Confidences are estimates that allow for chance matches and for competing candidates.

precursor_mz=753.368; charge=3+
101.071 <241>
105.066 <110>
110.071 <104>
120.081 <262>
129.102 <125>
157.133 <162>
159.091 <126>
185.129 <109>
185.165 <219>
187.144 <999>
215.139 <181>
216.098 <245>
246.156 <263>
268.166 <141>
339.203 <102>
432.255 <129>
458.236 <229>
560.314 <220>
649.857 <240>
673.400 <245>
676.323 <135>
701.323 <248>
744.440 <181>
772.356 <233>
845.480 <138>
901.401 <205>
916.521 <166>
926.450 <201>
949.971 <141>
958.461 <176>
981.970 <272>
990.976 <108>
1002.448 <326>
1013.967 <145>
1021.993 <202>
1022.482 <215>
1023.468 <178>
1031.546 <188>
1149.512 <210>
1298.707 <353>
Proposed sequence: TLQM[+15.9949]M[+15.9949]GEHPGLDATAIQTVGR 99%
Mods: oxidation on M4 and oxidation on M5; Chemical formula: C93H156N28O33S2; Protein's organism: Mycobacterium tuberculosis; Precursor neutral mass: 2257.082 Da; Order not shown by the fragments: T1-L2, M4-H8, P9-L11, T18-R21
Fragment assignments: y4 (432.255) | y5 (560.314) | y6 (673.400) | y7 (744.440) | y8 (845.480) | y9 (916.521) | y10 (1031.546) | y13 (1298.707) | y13^2 (649.857) | y18^2 (958.461) | y19^2 (1022.482) | b2 (215.139) | y18-CH4SO^2 (926.450) | a2 (187.144) | int. AI-CO (157.133) | int. AI (185.129) | int. PGL (268.166) | Q immonium (101.071) | H immonium (110.071)

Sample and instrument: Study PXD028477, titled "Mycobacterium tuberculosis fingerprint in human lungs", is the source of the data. Species listed for the study: Homo sapiens and Mycobacterium tuberculosis H37Rv. Experimental condition: material: exhaled breath condensate; extract: total protein, trypsin digest. enzyme=trypsin. Source instrument: Q Exactive HF-X.